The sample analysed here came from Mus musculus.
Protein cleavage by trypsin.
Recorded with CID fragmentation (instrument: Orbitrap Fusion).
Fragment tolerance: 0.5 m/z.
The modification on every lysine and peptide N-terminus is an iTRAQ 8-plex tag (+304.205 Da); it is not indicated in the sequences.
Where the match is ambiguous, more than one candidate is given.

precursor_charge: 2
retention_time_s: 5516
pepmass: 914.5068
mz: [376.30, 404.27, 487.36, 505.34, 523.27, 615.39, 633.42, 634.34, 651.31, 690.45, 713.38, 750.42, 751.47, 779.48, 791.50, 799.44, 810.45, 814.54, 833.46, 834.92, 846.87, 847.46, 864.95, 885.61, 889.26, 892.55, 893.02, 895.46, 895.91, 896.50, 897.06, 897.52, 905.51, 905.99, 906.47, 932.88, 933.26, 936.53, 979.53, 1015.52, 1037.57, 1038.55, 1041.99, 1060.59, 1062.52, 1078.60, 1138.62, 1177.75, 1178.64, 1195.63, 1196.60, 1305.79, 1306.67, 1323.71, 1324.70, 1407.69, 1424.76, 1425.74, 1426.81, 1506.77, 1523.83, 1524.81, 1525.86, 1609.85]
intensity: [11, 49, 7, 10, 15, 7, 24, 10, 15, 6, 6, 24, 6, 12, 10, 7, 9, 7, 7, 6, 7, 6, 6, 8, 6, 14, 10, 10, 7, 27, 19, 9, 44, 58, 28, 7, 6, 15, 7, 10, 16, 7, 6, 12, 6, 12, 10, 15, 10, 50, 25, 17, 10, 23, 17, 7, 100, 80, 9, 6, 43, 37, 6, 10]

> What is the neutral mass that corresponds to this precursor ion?
Evaluating 2 × (m/z − 1.00728) gives 1826.999 Da.

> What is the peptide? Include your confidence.
VTQGTTSVVQSFNR
ID confidence: fairly high

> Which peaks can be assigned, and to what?
  1424.76 y13
  1425.74 y13 M+1
  1195.63 y11
  404.27 b1
  905.51 p-H2O 2+
  1196.60 y11 M+1
  750.42 y6
  633.42 b3
  1323.71 y12
  1324.70 y12 M+1
  1305.79 b10
  1037.57 y9
  936.53 y8
  651.31 y5
  523.27 y4
  1177.75 b9
  892.55 b6
  1078.60 b8
  1060.59 b8-H2O
  376.30 a1
  1138.62 y10
  505.34 b2
  791.50 b5
  979.53 b7
  1038.55 y9 M+1
  487.36 b2-H2O
  615.39 b3-H2O
  1407.69 y13-NH3
  690.45 b4
  751.47 y6 M+1

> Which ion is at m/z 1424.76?
Peak m/z 1424.76 -> y13: the last 13 residues (TQGTTSVVQSFNR), charge 1+.

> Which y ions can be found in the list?
y4, y5, y6, y8, y9, y10, y11, y12 and y13.